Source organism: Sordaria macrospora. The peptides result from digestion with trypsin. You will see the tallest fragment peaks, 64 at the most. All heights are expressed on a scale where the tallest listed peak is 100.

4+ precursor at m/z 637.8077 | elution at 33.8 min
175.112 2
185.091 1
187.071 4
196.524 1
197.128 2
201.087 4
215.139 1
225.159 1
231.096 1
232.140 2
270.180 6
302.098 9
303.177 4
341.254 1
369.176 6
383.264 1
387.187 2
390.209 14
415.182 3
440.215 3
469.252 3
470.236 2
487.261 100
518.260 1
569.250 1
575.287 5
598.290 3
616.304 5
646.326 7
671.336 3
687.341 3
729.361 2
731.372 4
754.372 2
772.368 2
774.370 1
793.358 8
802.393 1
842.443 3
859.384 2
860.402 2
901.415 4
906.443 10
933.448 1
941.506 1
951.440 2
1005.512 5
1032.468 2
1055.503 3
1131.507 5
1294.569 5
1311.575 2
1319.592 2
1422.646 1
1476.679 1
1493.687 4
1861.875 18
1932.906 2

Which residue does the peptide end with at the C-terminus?
Arginine, symbol R.

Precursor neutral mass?
From (m/z − 1.00728) × 4 we get 2547.202 Da.

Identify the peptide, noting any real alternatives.
DADLKGATETEYKAPVGDAEPSAGR
Confidence in the match: confident, 99%

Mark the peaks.
int(PS): 185.09
b2: 187.07
int(PV): 197.13
int(AE): 201.09
int(TE): 231.10
y2: 232.14
b3: 302.10
y3: 303.18
int(PVGD): 369.18
a4: 387.19
y4: 390.21
b4: 415.18
int(PVGDA): 440.22
y5-H2O: 469.25
y5-NH3: 470.24
y5: 487.26
y6-H2O: 598.29
y6: 616.30
b7: 671.34
y7: 687.34
b8-H2O: 754.37
y9: 859.38
b9: 901.42
y11: 1055.50
b11: 1131.51
b12: 1294.57
b14-NH3: 1476.68
b14: 1493.69
b18: 1861.88
b19: 1932.91
Probable co-eluting peptide: VAVVLM(ox)AGGQGTR, 2+, precursor 637.85. Ions: b3 270.18, y6 575.29, y7 646.33, y8 793.36, y9 906.44, y10 1005.51